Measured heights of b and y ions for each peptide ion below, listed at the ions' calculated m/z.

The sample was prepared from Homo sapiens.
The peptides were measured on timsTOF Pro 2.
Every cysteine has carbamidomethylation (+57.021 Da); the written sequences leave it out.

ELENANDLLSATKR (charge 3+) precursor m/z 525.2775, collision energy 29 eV
(562.331, 100) (y5)
(544.807, 69) (y10++)
(509.288, 29) (y9++)
(786.326, 27) (b7)
(675.415, 26) (y6)
(475.299, 24) (y4)
(666.349, 24) (y12++)
(281.669, 19) (y5++)
(601.828, 18) (y11++)
(404.262, 17) (y3)
(700.357, 12) (b13++)
(1017.569, 5) (y9)
(788.499, 5) (y7)
(903.526, 5) (y8)
(1088.606, 5) (y10)

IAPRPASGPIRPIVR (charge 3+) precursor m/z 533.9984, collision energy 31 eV
(484.324, 100) (y4)
(581.856, 97) (y11++)
(750.426, 96) (b8)
(175.119, 91) (y1)
(497.811, 77) (y9++)
(606.372, 60) (b6)
(535.335, 59) (b5)
(558.835, 53) (b11++)
(693.404, 44) (b7)
(454.295, 34) (y8++)
(438.282, 26) (b4)
(607.362, 26) (b12++)
(533.330, 25) (y10++)
(960.562, 25) (b10)
(663.904, 11) (b13++)
(994.616, 11) (y9)
(713.438, 10) (b14++)
(1065.653, 10) (y10)

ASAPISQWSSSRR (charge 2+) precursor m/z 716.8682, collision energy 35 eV
(592.316, 100) (y5)
(993.486, 84) (y8)
(418.252, 71) (y3)
(327.166, 70) (b4)
(440.250, 63) (b5)
(1258.617, 33) (b12)
(778.395, 32) (y6)
(928.452, 16) (b9)

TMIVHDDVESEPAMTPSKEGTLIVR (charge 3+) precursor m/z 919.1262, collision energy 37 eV
(346.180, 100) (b3)
(582.307, 85) (b5)
(1156.065, 80) (y21++)
(550.327, 67) (y10++)
(1087.536, 57) (y20++)
(1049.477, 51) (b19++)
(911.429, 48) (b8)
(600.851, 29) (y11++)
(1331.735, 29) (y12)
(445.248, 27) (b4)
(658.425, 27) (y6)
(828.866, 27) (b15++)
(1040.472, 27) (b9)
(1099.647, 27) (y10)
(697.334, 26) (b6)
(812.361, 26) (b7)
(1555.677, 25) (b14)
(666.371, 12) (y12++)
(1030.022, 12) (y19++)
(1205.600, 12) (y22++)
(1262.142, 12) (y23++)

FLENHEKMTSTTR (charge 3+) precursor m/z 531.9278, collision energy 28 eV
(545.769, 100) (y9++)
(953.472, 80) (y8)
(659.808, 67) (b11++)
(696.334, 66) (y6)
(667.312, 44) (y11++)
(565.294, 41) (y5)
(770.347, 20) (b6)
(824.429, 16) (y7)

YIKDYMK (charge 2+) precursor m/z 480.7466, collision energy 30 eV
(556.244, 100) (y4)
(441.217, 97) (y3)
(684.339, 50) (y5)
(520.277, 44) (b4)
(797.423, 38) (y6)
(683.340, 15) (b5)

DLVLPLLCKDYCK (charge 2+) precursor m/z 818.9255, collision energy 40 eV
(1196.580, 100) (y9)
(585.234, 98) (y4)
(229.118, 91) (b2)
(1490.738, 89) (b12)
(328.187, 88) (b3)
(538.324, 80) (b5)
(713.329, 79) (y5)
(1408.733, 79) (y11)
(470.207, 75) (y3)
(986.443, 61) (y7)
(441.271, 50) (b4)
(873.359, 45) (y6)
(1052.617, 45) (b9)
(1309.664, 21) (y10)
(1099.527, 20) (y8)
(1167.644, 18) (b10)

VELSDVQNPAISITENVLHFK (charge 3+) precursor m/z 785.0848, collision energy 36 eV
(431.240, 100) (y3)
(734.912, 86) (y13++)
(855.962, 78) (y15++)
(686.385, 68) (y12++)
(905.497, 56) (y16++)
(229.118, 48) (b2)
(791.933, 48) (y14++)
(1127.589, 46) (y20++)
(650.867, 45) (y11++)
(757.436, 42) (y6)
(1006.526, 42) (y18++)
(963.010, 39) (y17++)
(494.267, 32) (y8++)
(294.181, 30) (y2)
(1187.642, 30) (y10)
(594.325, 29) (y10++)
(544.324, 28) (y4)
(886.478, 27) (y7)
(1300.726, 27) (y11)
(643.330, 27) (b6)
(987.526, 25) (y8)
(550.809, 24) (y9++)
(1100.610, 23) (y9)
(1582.859, 22) (y14)
(429.234, 20) (b4)
(885.431, 20) (b8)
(771.388, 20) (b7)
(1366.721, 19) (b13)
(1053.521, 17) (b10)
(544.261, 16) (b5)
(1371.763, 16) (y12)
(1063.068, 8) (y19++)
(1468.816, 8) (y13)
(342.202, 8) (b3)
(643.393, 8) (y5)

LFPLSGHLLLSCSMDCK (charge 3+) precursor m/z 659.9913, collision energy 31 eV
(887.306, 100) (y7)
(489.792, 96) (b9++)
(640.243, 94) (y5)
(859.407, 94) (y15++)
(307.143, 92) (y2)
(916.431, 84) (b16++)
(422.170, 57) (y3)
(1000.390, 47) (y8)
(754.339, 43) (y13++)

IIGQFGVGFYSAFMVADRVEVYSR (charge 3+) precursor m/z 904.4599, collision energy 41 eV
(998.983, 100) (y17++)
(454.751, 88) (y7++)
(1077.028, 82) (y19++)
(1150.562, 80) (y20++)
(412.255, 76) (b4)
(815.406, 53) (y14++)
(896.938, 44) (y15++)
(1214.591, 39) (y21++)
(715.414, 31) (b7)
(752.394, 25) (y6)
(1094.548, 23) (b20++)
(1299.644, 22) (y23++)
(227.175, 13) (b2)
(1048.517, 12) (y18++)
(1387.704, 12) (b13)
(284.197, 11) (b3)
(736.372, 11) (y12++)
(1243.102, 11) (y22++)

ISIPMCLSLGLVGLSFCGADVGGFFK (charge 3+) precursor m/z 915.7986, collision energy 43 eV
(498.271, 100) (y4)
(780.879, 98) (y15++)
(1291.578, 79) (y12)
(769.388, 71) (y7)
(897.446, 69) (y9)
(555.293, 60) (y5)
(314.207, 54) (b3)
(654.361, 42) (y6)
(529.242, 40) (y10++)
(1454.811, 23) (b14)
(1204.546, 21) (y11)
(1057.477, 19) (y10)
(1404.662, 19) (y13)

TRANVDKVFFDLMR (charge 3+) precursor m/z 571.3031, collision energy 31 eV
(657.331, 100) (b6)
(542.305, 90) (b5)
(785.426, 51) (b7)
(419.243, 49) (y3)
(681.339, 39) (y5)
(534.270, 33) (y4)
(329.193, 32) (b3)
(828.407, 27) (y6)
(442.751, 27) (b8++)
(443.236, 23) (b4)
(516.285, 23) (b9++)
(589.819, 22) (b10++)
(927.476, 21) (y7)
(647.333, 12) (b11++)
(528.289, 10) (y8++)
(884.495, 5) (b8)

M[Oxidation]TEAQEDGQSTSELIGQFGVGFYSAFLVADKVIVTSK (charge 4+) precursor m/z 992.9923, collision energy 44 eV
(249.090, 100) (b2)
(923.011, 89) (y17++)
(434.261, 74) (y4)
(739.435, 73) (y14++)
(1001.056, 73) (y19++)
(547.345, 60) (y5)
(577.229, 56) (b5)
(821.298, 51) (b7)
(1172.725, 48) (y11)
(1167.131, 45) (y22++)
(894.501, 44) (y16++)
(1059.641, 43) (y10)
(1138.620, 40) (y21++)
(449.170, 39) (b4)
(1074.591, 31) (y20++)
(1410.533, 30) (b13)
(972.546, 29) (y18++)
(1093.410, 29) (b10)
(1194.458, 29) (b11)
(820.967, 27) (y15++)
(660.400, 26) (y12++)
(1223.673, 26) (y23++)
(960.572, 14) (y9)
(1006.378, 14) (b9)
(1281.490, 14) (b12)
(1319.793, 14) (y12)
(378.133, 12) (b3)
(706.271, 12) (b6)
(1280.215, 12) (y24++)
(1693.722, 12) (b16)

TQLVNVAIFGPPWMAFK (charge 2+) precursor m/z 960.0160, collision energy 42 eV
(343.198, 100) (b3)
(1080.534, 88) (y9)
(1264.655, 82) (y11)
(876.444, 81) (y7)
(726.414, 72) (b7)
(655.377, 71) (b6)
(933.465, 68) (y8)
(1193.618, 58) (y10)
(442.266, 55) (b4)
(1477.766, 50) (y13)
(365.218, 41) (y3)
(230.114, 41) (b2)
(556.309, 33) (b5)
(839.499, 28) (b8)
(496.259, 21) (y4)
(294.181, 17) (y2)
(1363.723, 15) (y12)
(1576.834, 15) (y14)
(682.338, 12) (y5)
(1043.588, 12) (b10)
(986.567, 12) (b9)
(779.391, 10) (y6)
(1625.851, 7) (b15)
(1237.694, 7) (b12)
(1423.773, 3) (b13)
(1689.919, 3) (y15)
(1554.814, 3) (b14)